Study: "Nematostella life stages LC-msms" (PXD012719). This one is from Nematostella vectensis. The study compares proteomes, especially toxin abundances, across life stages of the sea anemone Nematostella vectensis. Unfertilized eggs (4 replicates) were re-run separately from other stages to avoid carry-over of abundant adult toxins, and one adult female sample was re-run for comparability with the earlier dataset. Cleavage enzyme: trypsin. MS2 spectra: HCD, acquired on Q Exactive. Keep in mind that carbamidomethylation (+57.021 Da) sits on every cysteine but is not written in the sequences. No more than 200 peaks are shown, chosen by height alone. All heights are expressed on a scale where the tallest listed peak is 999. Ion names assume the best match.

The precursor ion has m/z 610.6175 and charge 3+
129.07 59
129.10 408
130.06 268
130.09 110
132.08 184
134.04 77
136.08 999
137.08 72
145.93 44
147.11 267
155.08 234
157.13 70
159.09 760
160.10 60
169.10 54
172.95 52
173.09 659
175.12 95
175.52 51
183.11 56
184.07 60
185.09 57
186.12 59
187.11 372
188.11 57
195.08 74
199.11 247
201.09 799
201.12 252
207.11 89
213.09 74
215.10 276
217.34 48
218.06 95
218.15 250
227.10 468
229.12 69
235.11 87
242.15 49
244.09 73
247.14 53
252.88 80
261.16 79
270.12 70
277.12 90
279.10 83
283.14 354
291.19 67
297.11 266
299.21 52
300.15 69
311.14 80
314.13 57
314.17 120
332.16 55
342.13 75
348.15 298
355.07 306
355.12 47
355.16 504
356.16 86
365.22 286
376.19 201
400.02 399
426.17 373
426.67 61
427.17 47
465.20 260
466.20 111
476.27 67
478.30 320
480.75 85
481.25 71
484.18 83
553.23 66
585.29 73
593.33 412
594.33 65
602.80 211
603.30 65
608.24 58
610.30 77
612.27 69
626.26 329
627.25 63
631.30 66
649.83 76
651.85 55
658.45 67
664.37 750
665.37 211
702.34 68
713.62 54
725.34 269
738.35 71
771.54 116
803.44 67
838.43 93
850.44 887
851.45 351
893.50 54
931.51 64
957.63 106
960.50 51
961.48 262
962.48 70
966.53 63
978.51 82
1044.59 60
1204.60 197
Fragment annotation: 129.10 y1-H2O, 130.09 y1-NH3, 136.08 imm. Y, 137.08 imm. Y isotope, 147.11 y1, 159.09 imm. W, 160.10 imm. W isotope, 173.09 a2, 183.11 y3++, 185.09 DP-CO internal, 199.11 PE-CO internal, 201.09 b2, 201.12 y2-NH3, 213.09 DP internal, 218.15 y2, 227.10 PE internal, 229.12 DL internal, 261.16 LF internal, 277.12 EF internal, 279.10 YD internal, 283.14 FY-CO internal, 300.15 ADL internal, 311.14 FY internal, 342.13 DPE internal, 348.15 b3, 355.16 PEQ internal, 356.16 PEQ internal isotope, 365.22 y3, 376.19 DLF internal, 426.17 FYD internal, 427.17 FYD internal isotope, 478.30 y4, 480.75 y8-H2O++, 481.25 y8-H2O++ isotope, 593.33 y5, 602.80 y10++, 603.30 y10++ isotope, 608.24 b5-H2O, 664.37 y6, 665.37 y6 isotope, 850.44 y7, 851.45 y7 isotope, 960.50 y8-H2O, 961.48 y8-NH3, 962.48 y8-NH3 isotope, 978.51 y8, 1204.60 y10
Likeliest peptide: AEFYDPEQWADLFAK
Confidence: 99%
Molecular formula: C87H116N18O26
Share of listed intensity explained: 65%
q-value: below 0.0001
Measured neutral mass: 1828.831 Da